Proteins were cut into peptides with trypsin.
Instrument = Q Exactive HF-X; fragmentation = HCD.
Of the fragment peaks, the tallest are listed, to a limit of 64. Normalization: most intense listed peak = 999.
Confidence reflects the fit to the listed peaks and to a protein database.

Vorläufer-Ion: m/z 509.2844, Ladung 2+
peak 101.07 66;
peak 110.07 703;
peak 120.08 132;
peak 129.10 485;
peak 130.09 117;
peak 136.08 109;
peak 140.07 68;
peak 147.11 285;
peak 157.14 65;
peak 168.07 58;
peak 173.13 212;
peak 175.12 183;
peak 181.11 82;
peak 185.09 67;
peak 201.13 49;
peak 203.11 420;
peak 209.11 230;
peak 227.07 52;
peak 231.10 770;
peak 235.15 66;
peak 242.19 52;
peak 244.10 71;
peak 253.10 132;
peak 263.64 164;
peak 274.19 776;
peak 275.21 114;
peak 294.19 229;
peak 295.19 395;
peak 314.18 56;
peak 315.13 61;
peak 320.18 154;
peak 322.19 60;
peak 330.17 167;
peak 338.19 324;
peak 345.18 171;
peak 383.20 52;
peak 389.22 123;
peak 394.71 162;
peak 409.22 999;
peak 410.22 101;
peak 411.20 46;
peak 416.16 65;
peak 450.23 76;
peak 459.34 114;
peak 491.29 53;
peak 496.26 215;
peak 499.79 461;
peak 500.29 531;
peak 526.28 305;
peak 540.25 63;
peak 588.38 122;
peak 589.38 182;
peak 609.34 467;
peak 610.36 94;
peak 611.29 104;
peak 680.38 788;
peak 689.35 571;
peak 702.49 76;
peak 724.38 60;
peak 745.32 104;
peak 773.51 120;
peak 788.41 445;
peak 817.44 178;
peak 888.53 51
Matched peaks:
y1 +R	175.12
y2 +F	322.19
y4 +SS	496.26
y6 +AI	680.38
y7 +H	817.44
b2 +SL	201.13
b3 +H	338.19
b4 +A	409.22
b6 +IS	609.34
b3-H2O	320.18
a2	173.13
imm. H	110.07
imm. F	120.08
Plausible peptides:
1. SLHAISSFR [0.99]
Modified residues: none; Precursor error: +13.7 ppm; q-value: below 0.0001; Measured neutral mass: 1016.554 Da; Residues whose order the peaks leave open: S1-L2